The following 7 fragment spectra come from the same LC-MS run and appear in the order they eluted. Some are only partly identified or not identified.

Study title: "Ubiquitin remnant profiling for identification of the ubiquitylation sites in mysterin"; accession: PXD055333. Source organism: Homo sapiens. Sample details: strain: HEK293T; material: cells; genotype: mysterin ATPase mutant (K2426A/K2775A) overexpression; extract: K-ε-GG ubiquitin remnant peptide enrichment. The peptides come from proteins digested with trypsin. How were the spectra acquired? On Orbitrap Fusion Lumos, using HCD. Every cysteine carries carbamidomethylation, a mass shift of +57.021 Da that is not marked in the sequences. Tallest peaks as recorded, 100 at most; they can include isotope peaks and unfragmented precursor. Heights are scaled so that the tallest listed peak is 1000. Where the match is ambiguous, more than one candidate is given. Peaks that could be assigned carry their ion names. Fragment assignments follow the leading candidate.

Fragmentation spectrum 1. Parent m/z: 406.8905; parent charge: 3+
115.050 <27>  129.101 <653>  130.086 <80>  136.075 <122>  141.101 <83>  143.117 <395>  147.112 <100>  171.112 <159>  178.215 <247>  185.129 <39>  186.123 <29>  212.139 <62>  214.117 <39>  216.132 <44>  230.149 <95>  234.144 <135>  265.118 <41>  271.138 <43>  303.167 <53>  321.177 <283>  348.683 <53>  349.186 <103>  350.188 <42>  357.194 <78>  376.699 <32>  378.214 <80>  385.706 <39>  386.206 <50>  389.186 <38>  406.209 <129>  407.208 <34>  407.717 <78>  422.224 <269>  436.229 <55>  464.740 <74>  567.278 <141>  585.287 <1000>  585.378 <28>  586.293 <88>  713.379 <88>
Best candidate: not identified
Observed mass: 1217.650 Da

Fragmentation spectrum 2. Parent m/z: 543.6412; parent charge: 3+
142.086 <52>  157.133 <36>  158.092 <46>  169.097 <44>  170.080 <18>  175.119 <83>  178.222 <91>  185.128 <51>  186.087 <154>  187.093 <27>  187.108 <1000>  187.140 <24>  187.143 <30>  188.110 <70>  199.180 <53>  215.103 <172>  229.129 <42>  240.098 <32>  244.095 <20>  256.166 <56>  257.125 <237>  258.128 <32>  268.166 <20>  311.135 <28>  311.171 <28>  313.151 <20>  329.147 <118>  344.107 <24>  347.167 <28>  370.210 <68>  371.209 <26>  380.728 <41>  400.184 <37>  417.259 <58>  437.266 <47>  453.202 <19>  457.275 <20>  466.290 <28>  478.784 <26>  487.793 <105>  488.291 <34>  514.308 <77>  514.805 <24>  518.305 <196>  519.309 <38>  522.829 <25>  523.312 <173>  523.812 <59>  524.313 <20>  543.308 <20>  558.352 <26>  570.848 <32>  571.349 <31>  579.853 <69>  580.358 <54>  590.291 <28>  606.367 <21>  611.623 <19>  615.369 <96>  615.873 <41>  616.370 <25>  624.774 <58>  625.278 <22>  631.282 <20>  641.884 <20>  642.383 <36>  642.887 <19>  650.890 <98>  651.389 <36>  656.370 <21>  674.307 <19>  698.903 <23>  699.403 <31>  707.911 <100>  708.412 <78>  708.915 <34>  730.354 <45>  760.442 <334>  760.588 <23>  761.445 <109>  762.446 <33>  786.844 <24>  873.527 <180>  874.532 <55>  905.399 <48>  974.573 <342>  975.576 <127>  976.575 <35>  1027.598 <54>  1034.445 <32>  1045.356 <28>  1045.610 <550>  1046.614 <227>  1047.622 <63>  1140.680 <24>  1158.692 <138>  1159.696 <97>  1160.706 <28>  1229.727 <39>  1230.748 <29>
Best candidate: no peptide assigned
Observed mass: 1627.902 Da

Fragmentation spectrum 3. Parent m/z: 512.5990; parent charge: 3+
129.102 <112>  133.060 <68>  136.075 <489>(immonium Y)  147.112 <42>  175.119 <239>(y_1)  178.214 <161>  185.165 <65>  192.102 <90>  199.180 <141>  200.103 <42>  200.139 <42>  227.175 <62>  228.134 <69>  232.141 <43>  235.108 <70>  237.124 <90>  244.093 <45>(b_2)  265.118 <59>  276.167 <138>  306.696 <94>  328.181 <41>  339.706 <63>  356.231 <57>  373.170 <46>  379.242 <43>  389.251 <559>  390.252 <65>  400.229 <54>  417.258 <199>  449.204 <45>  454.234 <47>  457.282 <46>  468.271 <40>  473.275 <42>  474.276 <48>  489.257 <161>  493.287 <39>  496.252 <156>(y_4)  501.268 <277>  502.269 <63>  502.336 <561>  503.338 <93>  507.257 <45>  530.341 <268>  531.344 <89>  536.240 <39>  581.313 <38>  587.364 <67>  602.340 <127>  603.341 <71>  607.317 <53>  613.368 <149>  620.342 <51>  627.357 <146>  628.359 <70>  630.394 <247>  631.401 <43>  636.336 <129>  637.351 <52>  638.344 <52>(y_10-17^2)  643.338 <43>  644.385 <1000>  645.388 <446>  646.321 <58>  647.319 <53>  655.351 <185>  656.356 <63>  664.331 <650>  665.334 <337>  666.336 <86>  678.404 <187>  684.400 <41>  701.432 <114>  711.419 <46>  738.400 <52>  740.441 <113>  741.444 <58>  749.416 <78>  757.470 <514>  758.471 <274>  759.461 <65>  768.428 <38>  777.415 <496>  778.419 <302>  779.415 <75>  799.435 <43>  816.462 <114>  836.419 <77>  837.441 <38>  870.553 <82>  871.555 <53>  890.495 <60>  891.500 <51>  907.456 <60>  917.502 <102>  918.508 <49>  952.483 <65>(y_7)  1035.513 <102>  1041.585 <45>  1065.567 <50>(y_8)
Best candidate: DQQVLDVK[GG]SYAR (low, 45%)
Observed mass: 1534.775 Da

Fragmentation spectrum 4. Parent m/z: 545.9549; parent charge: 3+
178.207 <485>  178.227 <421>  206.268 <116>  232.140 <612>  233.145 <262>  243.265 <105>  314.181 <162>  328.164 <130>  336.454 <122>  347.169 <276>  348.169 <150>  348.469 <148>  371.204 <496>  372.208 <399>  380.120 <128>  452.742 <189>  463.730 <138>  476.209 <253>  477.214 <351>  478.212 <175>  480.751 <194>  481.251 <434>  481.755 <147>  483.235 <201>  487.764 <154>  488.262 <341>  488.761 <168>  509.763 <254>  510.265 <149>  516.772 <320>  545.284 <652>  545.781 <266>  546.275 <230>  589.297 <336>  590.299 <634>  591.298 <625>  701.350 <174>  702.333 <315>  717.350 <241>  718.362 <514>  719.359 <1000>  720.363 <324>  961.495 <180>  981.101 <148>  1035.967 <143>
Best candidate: no reliable match
Observed mass: 1634.843 Da

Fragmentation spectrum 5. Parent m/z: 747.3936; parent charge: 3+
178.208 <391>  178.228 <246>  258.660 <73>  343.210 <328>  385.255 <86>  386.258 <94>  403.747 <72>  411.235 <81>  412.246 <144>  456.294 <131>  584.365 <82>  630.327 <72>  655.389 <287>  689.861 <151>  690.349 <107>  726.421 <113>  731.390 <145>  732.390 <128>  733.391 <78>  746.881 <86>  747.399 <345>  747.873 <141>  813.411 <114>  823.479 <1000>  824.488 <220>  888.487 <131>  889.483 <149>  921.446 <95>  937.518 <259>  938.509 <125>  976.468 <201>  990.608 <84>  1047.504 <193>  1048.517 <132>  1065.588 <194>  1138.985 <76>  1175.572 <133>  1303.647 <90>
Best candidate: unassigned
Observed mass: 2239.159 Da

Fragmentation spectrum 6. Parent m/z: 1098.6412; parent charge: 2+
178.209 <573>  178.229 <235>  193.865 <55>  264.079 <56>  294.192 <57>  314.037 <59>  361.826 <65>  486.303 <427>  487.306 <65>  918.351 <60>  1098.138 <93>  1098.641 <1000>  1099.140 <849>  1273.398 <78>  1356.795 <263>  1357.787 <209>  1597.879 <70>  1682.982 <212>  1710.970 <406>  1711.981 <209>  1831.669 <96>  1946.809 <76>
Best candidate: unidentified
Observed mass: 2195.268 Da

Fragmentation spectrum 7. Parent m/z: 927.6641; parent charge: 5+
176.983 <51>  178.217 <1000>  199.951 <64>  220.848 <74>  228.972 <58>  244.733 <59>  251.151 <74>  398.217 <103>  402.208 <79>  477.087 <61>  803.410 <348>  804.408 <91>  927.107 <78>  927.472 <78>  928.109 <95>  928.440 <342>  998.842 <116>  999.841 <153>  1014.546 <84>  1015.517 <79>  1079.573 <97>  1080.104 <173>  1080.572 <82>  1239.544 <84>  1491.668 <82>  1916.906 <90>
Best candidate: none found
Observed mass: 4633.284 Da